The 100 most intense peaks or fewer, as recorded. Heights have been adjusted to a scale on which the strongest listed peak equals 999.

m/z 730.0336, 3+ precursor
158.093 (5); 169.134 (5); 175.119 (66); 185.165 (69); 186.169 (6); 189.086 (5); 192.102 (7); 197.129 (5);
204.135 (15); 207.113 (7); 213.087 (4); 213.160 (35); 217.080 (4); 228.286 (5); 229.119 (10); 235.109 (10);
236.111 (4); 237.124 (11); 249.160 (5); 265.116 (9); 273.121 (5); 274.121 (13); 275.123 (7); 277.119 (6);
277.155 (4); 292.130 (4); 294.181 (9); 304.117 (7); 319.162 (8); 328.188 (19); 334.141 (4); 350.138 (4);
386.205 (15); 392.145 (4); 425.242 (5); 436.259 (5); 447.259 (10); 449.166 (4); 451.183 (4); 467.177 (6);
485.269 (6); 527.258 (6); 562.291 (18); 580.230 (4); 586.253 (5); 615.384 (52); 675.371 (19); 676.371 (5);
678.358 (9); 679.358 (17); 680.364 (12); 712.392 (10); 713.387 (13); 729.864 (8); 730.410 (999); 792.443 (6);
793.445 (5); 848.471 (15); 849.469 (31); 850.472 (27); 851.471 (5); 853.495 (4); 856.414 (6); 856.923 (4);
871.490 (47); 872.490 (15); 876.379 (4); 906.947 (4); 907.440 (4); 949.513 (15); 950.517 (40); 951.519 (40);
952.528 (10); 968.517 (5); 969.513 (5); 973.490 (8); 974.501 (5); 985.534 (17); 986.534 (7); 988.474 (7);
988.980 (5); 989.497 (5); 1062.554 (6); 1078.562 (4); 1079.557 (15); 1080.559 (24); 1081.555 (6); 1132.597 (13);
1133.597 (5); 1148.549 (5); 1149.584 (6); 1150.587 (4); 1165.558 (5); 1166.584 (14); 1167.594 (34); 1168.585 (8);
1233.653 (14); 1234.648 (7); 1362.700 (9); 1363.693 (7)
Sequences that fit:
1. VLYTSDFETFNPVIDKDGK: 99%
Mods: none
Calculated monoisotopic mass: 2187.0736 Da
Error: +2.5 ppm
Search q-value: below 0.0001
Source protein: Hemocytin (P98092)
Order taken from the database: V1-L2, S5-F7, P12-V13, G18-K19
Fragment ions: 185.165: a2, 186.169: a2 isotope, 204.135: y2, 213.160: b2, 304.117: internal-TSD, 319.162: y3, 328.188: internal-VID, 350.138: internal-SDF, 392.145: internal-DFE, 425.242: internal-PVID, 447.259: y4, 451.183: internal-TSDF, 467.177: internal-YTSD, 562.291: y5, 675.371: y6, 676.371: y6 isotope, 856.414: y15^2+, 856.923: y15^2+ isotope, 871.490: y8, 872.490: y8 isotope, 906.947: y16^2+, 968.517: y9-17, 969.513: y9-17 isotope, 985.534: y9, 986.534: y9 isotope, 988.474: y17^2+, 988.980: y17^2+ isotope, 1132.597: y10, 1133.597: y10 isotope, 1233.653: y11, 1234.648: y11 isotope, 1362.700: y12, 1363.693: y12 isotope

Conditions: The sample comes from Bombyx mori. Sample details: material: whole animal; time: pupa, day 3 post-pupation; stage: pupa. Proteolysis: trypsin. The instrument in this experiment was Orbitrap Exploris 480; ions were fragmented by HCD.